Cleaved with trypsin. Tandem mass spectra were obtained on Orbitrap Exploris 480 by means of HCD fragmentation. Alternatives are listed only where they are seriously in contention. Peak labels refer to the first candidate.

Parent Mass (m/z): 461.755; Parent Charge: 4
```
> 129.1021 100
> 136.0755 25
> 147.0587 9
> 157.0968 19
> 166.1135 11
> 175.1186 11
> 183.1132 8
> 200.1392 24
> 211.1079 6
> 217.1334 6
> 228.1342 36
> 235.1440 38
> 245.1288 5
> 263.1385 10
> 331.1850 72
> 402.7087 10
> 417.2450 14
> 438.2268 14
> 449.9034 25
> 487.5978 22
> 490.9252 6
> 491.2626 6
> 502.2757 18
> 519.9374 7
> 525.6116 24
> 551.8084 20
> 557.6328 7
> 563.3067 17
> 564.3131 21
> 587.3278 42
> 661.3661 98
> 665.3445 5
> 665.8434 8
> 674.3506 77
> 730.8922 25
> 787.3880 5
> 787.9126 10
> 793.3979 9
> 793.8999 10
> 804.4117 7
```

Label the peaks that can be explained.
a2+ (129.10) | y12++ (674.35) | y11++ (587.33) | int(LN) (228.13) | y12+++ (449.90) | y13++ (730.89) | int(KA) (200.14) | y14+++ (525.61) | y13+++ (487.60) | y10++ (551.81) | b2+ (157.10) | y9++ (502.28) | y15+++ (563.31) | y8++ (438.23) | y1+ (175.12) | y2++ (166.11) | y14++ (787.91) | y7++ (402.71) | y12-NH3++ (665.84) | y7+ (804.41) | y12-H2O++ (665.34) | y7-NH3+ (787.39)

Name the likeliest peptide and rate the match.
* GVLNIC(+71.04)AVKAPGFGDRR	0.90

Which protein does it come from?
Chaperonin GroEL (groEL, B2UKV8), residues 268 to 284.

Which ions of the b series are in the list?
b2.